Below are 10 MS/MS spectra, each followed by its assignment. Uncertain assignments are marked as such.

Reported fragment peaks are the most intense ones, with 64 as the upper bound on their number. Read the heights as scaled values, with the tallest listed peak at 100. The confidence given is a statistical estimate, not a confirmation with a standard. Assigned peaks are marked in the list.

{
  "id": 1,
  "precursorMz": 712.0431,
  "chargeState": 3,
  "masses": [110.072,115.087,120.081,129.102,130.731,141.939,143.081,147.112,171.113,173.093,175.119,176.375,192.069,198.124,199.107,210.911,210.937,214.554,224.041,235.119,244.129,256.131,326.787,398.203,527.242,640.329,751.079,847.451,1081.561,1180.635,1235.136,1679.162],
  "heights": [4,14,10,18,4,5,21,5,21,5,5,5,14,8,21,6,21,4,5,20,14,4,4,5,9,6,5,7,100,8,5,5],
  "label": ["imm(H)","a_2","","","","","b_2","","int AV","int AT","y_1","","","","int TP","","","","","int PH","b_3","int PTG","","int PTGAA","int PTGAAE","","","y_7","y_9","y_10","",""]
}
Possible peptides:
1) AATPTGAAEIAVPHTTDLIER, probability 90%

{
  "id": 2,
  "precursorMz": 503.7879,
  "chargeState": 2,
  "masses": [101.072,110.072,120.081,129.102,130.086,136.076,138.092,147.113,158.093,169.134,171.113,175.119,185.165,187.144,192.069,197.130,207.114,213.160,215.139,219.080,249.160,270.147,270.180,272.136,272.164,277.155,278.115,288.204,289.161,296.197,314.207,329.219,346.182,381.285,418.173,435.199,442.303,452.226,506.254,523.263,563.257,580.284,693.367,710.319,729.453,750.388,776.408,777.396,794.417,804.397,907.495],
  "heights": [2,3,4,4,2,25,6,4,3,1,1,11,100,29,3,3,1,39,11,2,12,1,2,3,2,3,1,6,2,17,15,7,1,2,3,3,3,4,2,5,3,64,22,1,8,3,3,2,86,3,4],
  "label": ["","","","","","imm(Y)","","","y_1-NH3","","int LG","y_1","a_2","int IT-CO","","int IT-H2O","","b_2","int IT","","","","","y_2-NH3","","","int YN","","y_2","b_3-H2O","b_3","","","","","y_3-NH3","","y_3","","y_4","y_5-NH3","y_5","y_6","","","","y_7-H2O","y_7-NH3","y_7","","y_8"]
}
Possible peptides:
1) VITLGAYNR, probability 99%

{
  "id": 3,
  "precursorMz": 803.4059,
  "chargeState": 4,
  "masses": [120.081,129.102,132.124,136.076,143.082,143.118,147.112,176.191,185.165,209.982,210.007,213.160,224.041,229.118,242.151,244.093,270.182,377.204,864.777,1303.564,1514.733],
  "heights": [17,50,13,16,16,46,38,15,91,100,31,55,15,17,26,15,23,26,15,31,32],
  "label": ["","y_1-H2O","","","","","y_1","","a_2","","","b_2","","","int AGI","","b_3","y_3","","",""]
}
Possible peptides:
1) VLGISC[+71.0371]ISNAAAGILDQPLSHDEVMEVTEK, probability 60%
2) something unlisted, probability 40%

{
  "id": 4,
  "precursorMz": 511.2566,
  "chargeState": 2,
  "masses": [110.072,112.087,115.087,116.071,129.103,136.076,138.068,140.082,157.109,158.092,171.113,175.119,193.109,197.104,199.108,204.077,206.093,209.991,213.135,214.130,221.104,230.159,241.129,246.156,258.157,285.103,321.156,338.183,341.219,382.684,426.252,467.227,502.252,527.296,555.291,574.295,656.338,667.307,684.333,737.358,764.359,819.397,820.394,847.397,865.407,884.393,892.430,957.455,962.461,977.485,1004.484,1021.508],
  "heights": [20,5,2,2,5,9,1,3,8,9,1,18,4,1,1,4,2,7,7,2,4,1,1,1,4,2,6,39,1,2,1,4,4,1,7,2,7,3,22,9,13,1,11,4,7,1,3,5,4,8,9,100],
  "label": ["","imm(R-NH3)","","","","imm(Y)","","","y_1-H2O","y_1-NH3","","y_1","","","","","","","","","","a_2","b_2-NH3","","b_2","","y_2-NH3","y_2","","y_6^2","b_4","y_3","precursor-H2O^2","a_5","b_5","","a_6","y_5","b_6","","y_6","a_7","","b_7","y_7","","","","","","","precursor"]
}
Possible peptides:
1) RTPAEEYR, probability 99%

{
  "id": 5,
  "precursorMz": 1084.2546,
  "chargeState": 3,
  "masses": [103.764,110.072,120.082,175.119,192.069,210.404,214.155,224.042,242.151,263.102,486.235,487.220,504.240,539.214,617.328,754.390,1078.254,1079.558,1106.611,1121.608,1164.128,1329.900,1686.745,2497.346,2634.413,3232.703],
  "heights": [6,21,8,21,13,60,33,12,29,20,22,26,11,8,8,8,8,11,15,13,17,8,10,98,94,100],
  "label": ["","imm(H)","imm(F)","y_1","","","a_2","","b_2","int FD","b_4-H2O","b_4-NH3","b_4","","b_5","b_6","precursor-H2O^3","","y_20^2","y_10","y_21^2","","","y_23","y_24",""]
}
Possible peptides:
1) QIFDIHGLDTQIIAASIRHPQHVTEAALR, probability 90%

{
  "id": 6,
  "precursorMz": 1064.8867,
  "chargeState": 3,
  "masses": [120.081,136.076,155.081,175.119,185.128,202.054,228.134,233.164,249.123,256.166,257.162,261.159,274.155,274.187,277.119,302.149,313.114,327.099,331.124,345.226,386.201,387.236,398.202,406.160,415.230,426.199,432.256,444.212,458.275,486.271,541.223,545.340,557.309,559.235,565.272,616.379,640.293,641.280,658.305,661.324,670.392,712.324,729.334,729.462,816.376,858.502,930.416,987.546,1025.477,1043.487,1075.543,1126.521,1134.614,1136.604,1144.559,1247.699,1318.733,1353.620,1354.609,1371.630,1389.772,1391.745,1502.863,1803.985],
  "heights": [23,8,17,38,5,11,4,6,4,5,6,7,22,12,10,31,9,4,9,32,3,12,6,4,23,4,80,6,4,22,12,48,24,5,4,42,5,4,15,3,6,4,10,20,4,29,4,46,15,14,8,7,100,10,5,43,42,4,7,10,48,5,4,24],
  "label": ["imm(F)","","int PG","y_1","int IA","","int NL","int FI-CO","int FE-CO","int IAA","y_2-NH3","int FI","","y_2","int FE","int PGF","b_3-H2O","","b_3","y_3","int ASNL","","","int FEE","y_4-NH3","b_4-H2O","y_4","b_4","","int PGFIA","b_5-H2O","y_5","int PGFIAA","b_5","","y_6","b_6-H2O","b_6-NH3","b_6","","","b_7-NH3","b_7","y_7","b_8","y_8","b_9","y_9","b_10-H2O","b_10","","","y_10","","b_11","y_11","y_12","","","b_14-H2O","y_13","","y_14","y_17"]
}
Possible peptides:
1) ESNLDVASNLTSSAPGFIAAIFEELALSAVR, probability 99%

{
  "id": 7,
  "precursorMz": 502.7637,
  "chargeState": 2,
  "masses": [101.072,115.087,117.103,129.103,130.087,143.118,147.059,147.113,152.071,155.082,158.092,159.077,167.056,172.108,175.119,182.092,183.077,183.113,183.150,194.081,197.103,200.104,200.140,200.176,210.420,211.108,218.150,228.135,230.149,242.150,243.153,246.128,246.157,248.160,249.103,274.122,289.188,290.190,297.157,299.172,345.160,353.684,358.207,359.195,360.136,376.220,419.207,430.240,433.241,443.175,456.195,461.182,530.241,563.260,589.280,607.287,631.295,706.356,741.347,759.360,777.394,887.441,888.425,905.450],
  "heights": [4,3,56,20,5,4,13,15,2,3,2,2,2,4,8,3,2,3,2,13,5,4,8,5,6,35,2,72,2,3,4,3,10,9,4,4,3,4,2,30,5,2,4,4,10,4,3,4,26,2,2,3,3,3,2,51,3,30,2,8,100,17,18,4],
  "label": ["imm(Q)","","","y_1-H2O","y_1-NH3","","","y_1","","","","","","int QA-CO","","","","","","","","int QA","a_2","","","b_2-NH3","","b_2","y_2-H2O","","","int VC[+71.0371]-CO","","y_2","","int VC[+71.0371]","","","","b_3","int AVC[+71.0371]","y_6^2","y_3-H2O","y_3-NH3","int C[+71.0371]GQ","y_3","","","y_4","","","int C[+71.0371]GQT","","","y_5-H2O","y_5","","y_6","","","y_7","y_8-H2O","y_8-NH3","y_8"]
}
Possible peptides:
1) VQAVC[+71.0371]GQTK, probability 90%

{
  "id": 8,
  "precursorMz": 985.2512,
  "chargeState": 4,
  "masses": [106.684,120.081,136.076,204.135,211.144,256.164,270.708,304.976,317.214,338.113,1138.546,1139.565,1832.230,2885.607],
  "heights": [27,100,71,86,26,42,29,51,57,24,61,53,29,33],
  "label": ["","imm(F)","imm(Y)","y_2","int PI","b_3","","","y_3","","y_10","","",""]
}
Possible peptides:
1) VGVVITDPALEDNPIVYVNQGFVQMTGYETEEILGK, probability 60%
2) something unlisted, probability 40%

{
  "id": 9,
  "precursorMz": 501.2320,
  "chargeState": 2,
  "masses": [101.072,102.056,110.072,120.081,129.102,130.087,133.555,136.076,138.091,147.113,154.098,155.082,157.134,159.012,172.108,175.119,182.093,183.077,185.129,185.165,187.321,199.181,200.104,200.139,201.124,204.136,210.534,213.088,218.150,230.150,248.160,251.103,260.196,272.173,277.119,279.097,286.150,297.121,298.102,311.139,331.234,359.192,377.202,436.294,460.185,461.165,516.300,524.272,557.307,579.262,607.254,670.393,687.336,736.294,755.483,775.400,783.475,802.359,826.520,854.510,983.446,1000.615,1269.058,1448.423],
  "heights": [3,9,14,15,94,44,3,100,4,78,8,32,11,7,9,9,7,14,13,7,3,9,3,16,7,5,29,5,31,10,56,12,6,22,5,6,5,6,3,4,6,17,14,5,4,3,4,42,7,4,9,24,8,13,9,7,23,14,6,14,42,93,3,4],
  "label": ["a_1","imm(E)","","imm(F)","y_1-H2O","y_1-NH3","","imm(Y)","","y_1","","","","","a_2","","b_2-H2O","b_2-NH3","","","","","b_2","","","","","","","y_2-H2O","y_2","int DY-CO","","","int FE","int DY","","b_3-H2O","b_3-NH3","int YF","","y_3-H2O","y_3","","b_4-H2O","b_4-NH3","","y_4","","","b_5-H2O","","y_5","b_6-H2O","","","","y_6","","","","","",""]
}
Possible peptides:
1) QADYFETK, probability 99%

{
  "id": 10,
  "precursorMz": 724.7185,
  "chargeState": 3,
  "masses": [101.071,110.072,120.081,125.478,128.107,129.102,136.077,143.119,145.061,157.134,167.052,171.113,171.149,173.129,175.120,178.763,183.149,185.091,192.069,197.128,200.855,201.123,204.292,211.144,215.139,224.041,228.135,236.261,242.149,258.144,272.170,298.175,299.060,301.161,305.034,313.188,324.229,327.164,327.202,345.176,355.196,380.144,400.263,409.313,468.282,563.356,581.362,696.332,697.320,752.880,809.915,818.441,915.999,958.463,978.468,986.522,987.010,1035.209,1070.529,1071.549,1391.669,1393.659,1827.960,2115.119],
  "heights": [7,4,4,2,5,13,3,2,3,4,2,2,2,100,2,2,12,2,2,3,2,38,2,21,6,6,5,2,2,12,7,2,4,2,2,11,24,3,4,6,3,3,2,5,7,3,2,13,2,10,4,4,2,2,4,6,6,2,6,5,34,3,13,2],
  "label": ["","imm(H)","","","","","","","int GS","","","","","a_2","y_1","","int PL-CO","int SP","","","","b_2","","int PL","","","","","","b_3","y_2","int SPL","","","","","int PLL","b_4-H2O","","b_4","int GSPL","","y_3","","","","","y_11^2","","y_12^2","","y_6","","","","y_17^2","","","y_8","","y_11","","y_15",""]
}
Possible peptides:
1) TVGSPLLLPSHHDC[+71.0371]MIKPR, probability 90%

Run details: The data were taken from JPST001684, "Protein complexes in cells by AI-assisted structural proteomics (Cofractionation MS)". Material from Bacillus subtilis subsp. subtilis str. 168 was analysed. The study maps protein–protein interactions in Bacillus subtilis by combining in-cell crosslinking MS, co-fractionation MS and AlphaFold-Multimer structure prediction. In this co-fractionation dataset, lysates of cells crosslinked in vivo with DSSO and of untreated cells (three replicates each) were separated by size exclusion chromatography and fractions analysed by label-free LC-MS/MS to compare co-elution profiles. Peptides were generated by digestion with trypsin. The instrument in this experiment was Q Exactive.